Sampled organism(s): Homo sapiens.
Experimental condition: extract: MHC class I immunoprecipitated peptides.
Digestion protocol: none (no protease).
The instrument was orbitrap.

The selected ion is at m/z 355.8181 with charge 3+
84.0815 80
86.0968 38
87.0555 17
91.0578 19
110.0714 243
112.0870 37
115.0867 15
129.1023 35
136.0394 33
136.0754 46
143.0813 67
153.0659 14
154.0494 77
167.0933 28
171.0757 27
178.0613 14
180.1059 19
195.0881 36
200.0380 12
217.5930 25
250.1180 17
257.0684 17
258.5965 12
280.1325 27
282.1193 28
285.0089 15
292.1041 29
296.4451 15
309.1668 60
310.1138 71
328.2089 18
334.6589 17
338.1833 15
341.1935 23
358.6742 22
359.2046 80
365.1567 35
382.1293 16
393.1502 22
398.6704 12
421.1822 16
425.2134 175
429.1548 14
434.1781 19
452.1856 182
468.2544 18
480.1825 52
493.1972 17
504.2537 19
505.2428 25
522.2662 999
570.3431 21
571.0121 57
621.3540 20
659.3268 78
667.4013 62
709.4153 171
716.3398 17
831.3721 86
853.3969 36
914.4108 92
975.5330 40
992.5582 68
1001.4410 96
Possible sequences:
  SM(ox)DGHPSRY (99%)
PTMs: oxidation on M2; Formula: C43H64N14O16S; Theoretical neutral mass: 1064.4345 Da; Precursor mass error: -1.9 ppm; Backbone bonds with an ion: 6 of 8; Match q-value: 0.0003; Protein match: Protein argonaute-4 (AGO4, Q9HCK5); Taxon: Homo sapiens; Observed mass: 1064.432 Da; Order not shown by the fragments: S1-M2, R8-Y9
Assigned peaks:
110.07 → immonium H
112.09 → immonium R-NH3
136.08 → immonium Y
167.09 → int(GH-CO)
171.08 → b2-CH4SO
195.09 → int(GH)
310.11 → int(DGH)
338.18 → y2
341.19 → int(PSR)
358.67 → y6^2
425.21 → y3
434.18 → b8-NH3^2
480.18 → b5-CH4SO
504.25 → y4-H2O
505.24 → y4-NH3
522.27 → y4
659.33 → y5
716.34 → y6
831.37 → y7
914.41 → y8-CH4SO